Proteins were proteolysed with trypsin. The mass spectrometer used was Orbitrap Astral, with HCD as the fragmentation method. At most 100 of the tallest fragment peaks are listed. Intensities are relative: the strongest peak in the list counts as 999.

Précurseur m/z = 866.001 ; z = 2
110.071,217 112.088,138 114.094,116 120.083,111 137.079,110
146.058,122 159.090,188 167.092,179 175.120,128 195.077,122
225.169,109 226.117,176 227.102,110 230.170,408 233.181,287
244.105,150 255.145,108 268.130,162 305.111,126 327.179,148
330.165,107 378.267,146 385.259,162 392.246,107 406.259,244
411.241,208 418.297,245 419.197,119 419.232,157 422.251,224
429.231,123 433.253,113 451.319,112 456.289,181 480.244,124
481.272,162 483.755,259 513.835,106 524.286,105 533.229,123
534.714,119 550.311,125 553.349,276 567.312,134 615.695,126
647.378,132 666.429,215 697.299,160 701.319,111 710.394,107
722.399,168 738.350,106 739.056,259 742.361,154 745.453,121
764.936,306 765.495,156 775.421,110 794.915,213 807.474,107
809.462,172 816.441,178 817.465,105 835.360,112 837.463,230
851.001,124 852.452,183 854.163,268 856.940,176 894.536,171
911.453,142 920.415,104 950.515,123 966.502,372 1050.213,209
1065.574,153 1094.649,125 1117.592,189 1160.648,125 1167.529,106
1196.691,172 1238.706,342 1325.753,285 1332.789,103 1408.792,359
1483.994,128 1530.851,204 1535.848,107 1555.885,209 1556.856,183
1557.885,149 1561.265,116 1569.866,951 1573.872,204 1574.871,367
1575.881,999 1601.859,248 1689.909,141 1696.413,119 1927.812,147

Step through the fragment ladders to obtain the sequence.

The 2+ precursor at m/z 866.001 corresponds to a neutral mass of 1729.987 Da.

y ions read from the C-terminal end; the starting point is water plus a proton (19.018):
y1 175.120: +156.102 = R
y3 385.259: +210.139 = possibly L/I + P
y4 456.289: +71.030 = A
y5 553.349: +97.060 = P
y6 666.429: +113.080 = L/I
y7 765.495: +99.066 = V
y8 894.536: +129.041 = E
y10 1094.649: +200.113 = possibly L/I + S, or T + V
y12 1238.706: +144.057 = possibly G + S
y13 1325.753: +87.047 = S
Remaining mass between the last y ion and MH+: 405.24 = T with the terminal +304.21

b series, reading in from the N-terminus, initial value a proton (1.007):
b1 406.259: +405.252 = T with the terminal +304.21
b3 550.311: +144.052 = possibly G + S
b(n) 837.463: +287.152 = possibly M + R
b(n) 966.502: +129.039 = E
b(n) 1065.574: +99.072 = V

The complement of y 1238.706 lies 57.02 from b 550.311: G
The complement of y 1094.649 lies 87.04 from b 550.311: S

The steps fix [+304.2071]-TSGS<gap 200.113>EVLPA<gap 210.139>R, where a mass stands for residues that they leave open. Leu and Ile weigh the same, so both are written L.

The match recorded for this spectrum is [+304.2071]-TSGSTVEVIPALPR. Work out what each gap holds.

Gap 200.113 -> TV (200.116)
Gap 210.139 -> LP (210.137)
The whole peptide comes to 1729.990 Da, against 1729.987 measured.

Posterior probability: 0.99
Annotation:
966.502: b7
1238.706: y12
1325.753: y13
553.349: y5
406.259: b1
837.463: b6
666.429: y6
1556.856: b13
456.289: y4
809.462: a6
894.536: y8
385.259: y3
765.495: y7
1065.574: b8
378.267: a1
175.120: y1
1160.648: b9-H2O
550.311: b3
1094.649: y10
429.231: internal TVEV
255.145: y2-NH3
330.165: internal TVE